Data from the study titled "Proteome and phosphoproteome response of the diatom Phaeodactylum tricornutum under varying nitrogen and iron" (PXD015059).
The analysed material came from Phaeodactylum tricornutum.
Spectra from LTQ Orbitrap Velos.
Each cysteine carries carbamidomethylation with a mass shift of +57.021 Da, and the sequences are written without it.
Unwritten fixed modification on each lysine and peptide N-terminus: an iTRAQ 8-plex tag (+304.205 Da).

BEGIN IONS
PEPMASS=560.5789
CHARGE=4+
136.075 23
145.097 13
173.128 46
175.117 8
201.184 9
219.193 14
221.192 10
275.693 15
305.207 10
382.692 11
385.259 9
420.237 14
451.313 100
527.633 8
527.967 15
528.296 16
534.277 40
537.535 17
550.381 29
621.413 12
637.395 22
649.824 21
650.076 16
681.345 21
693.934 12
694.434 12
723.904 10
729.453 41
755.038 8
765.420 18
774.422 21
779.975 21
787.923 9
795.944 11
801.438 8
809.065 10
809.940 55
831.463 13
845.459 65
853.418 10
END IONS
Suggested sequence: DNFTALQRPVTAAVK
Est. probability: 99%
Next best: none in contention
Calculated monoisotopic mass: 2238.2946 Da | Precursor mass error: -3.6 ppm | Explained intensity: 64% | Residues the ladder does not order: Q7-V10
Annotation: 451.313: y1+ | 845.459: b13++ | 809.940: b12++ | 729.453: y11++ | 534.277: b2+ | 550.381: y2+ | 637.395: y9++ | 774.422: b11++ | 779.975: y12++ | 681.345: b3+ | 765.420: b11-H2O++ | 275.693: y2++ | 420.237: b1+ | 694.434: y10++ 13C | 621.413: y3+ | 693.934: y10++ | 305.207: tag ion | 723.904: b10++ | 853.418: b5+